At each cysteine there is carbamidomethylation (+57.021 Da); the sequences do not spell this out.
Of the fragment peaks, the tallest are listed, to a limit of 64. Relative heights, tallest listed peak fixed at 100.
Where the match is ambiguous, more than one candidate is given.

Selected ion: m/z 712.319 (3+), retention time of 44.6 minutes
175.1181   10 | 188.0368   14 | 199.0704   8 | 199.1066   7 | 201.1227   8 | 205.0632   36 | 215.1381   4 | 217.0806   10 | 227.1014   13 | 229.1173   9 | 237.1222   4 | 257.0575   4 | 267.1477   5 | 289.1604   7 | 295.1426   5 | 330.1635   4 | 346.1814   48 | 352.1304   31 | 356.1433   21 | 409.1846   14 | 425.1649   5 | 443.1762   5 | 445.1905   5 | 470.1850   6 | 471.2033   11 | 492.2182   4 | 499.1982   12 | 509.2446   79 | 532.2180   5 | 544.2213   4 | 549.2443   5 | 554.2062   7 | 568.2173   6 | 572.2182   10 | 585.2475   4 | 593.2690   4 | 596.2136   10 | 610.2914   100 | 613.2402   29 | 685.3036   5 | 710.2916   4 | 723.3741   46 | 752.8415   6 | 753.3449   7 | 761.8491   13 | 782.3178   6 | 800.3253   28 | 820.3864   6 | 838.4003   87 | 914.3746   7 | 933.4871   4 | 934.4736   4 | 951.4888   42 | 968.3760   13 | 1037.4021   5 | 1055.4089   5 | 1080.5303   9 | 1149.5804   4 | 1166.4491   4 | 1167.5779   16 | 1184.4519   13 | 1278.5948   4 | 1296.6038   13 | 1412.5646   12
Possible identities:
- GM(+15.99)FFNPEESELDLTYGNR | 99%
Modified residues: oxidation on M2
Formula: C93H135N23O33S
Monoisotopic mass: 2133.9313 Da
Explained intensity: 87%
Bond coverage: 16 of 17
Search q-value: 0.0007
Protein: Glucose-6-phosphate 1-dehydrogenase (G6PD, P11413)
Position in protein: 410-427
Species: Homo sapiens
Precursor neutral mass: 2133.935 Da
Specificity: one end was not made by the enzyme
Order taken from the database: G1-M2
Peaks accounted for: 175.1181: y1, 199.0704: ES-H2O internal, 199.1066: PE-CO internal, 201.1227: LD-CO internal, 205.0632: b2, 215.1381: LT internal, 217.0806: ES internal, 227.1014: PE internal, 229.1173: LD internal, 267.1477: FF-CO internal, 289.1604: y2, 295.1426: FF internal, 330.1635: SEL internal, 346.1814: y3, 352.1304: b3, 356.1433: PEE internal, 409.1846: FFN internal, 443.1762: PEES internal, 445.1905: SELD internal, 470.1850: NPEE internal, 471.2033: a4, 492.2182: y4-NH3, 499.1982: b4, 509.2446: y4, 549.2443: b5-CH4SO, 572.2182: PEESE internal, 585.2475: a5, 593.2690: y5-NH3, 596.2136: b5-NH3, 610.2914: y5, 613.2402: b5, 685.3036: PEESEL internal, 710.2916: b6, 723.3741: y6, 752.8415: y13-H2O++, 753.3449: y13-NH3++, 761.8491: y13++, 820.3864: y7-H2O, 838.4003: y7, 951.4888: y8, 968.3760: b8, 1037.4021: b9-H2O, 1055.4089: b9, 1080.5303: y9, 1166.4491: b10-H2O, 1184.4519: b10, 1278.5948: y11-H2O, 1296.6038: y11, 1412.5646: b12

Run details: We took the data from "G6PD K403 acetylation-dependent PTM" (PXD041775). Organism of origin: Homo sapiens. The proteins were cleaved with trypsin. Instrument used: Q Exactive. Fragmentation used: HCD.